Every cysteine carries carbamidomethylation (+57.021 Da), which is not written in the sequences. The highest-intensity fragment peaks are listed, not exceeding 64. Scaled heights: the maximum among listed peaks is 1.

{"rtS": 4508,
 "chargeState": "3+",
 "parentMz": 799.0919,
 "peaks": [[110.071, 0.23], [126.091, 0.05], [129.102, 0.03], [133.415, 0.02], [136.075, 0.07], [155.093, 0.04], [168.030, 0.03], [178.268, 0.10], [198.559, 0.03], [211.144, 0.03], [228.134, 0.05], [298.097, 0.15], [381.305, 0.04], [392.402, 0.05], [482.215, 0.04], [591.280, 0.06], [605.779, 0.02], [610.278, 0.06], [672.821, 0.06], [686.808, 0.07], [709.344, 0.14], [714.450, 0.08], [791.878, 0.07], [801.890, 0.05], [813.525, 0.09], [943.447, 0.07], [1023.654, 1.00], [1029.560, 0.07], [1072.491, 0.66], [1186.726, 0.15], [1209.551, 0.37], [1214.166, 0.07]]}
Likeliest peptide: HCALQVYAEHYPIVGK(ac)NLLK
Confidence in the match: 85%
Not ruled out: none
Modified residues: acetylation on K16
Elemental formula: C110H171N29O29S
Monoisotopic mass: 2394.2518 Da
Precursor mass error: +0.9 ppm
Bonds covered: 10 of 19
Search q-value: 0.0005
Observed mass: 2394.254 Da
Residues whose order the peaks leave open: H1-C2, A3-L4, Y7-A8, P12-I13, G15-K20
Peak assignments:
- y6, 714.450
- y7, 813.525
- y9, 1023.654
- y10, 1186.726
- b2, 298.097
- b4, 482.215
- b5, 610.278
- b6, 709.344
- b8, 943.447
- b9, 1072.491
- b10, 1209.551
- b11 2+, 686.808
- b13 2+, 791.878
- y1-H2O, 129.102
- internal PI, 211.144
- internal QV, 228.134
- immonium H, 110.071
- immonium K(ac)-NH3, 126.091
- immonium Y, 136.075

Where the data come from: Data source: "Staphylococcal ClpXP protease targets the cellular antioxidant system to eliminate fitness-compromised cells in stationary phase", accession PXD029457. The sample comes from Staphylococcus aureus. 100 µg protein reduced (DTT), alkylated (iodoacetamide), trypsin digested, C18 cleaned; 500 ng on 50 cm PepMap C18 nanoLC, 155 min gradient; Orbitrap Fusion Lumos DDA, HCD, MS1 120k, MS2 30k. The protease used was trypsin. The mass spectrometer used for acquisition was Orbitrap Fusion Lumos.